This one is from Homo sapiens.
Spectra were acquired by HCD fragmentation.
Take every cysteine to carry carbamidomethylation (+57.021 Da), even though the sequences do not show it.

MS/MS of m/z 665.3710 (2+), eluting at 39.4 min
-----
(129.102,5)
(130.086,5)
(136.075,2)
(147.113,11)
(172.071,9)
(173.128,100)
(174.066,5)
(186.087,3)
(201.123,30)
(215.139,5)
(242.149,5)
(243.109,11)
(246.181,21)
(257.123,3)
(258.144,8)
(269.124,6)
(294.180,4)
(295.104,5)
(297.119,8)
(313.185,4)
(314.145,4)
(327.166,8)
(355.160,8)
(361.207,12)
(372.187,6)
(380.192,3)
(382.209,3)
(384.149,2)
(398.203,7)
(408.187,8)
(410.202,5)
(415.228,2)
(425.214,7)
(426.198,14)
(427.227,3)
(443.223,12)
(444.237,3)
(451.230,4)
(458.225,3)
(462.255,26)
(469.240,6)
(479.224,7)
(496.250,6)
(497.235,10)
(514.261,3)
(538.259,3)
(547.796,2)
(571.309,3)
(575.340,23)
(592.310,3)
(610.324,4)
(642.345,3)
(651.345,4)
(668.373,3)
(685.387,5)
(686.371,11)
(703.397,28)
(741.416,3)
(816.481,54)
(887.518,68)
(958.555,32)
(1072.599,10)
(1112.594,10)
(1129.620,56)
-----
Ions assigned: y1 147.113 | y2 246.181 | y3 361.207 | y4 462.255 | y5 575.340 | y6 703.397 | y7 816.481 | y8 887.518 | y9 958.555 | y10 1072.599 | y11 1129.620 | b2 201.123 | b3 258.144 | b4 372.187 | b5 443.223 | b6 514.261 | y1-H2O 129.102 | y1-NH3 130.086 | y6-H2O 685.387 | y6-NH3 686.371 | y11-NH3 1112.594 | b4-NH3 355.160 | b5-H2O 425.214 | b5-NH3 426.198 | b6-H2O 496.250 | b6-NH3 497.235 | b7-NH3 610.324 | a2 173.128 | a5 415.228 | int. GN 172.071 | int. NA 186.087 | int. IT 215.139 | int. LQ 242.149 | int. GNA 243.109 | int. NAA 257.123 | int. ALQ 313.185 | int. GNAA 314.145 | int. QITD 458.225
Sequence: SLGNAALQITDVK
Assignment confidence: 0.99
Modified residues: none | Formula: C57H100N16O20 | Calculated mass: 1328.7300 Da | Explained intensity: 85% | Backbone bonds with an ion: 11 of 12 | From protein: Programmed cell death 1 ligand 1 (CD274, Q9NZQ7) | Position in protein: 93-105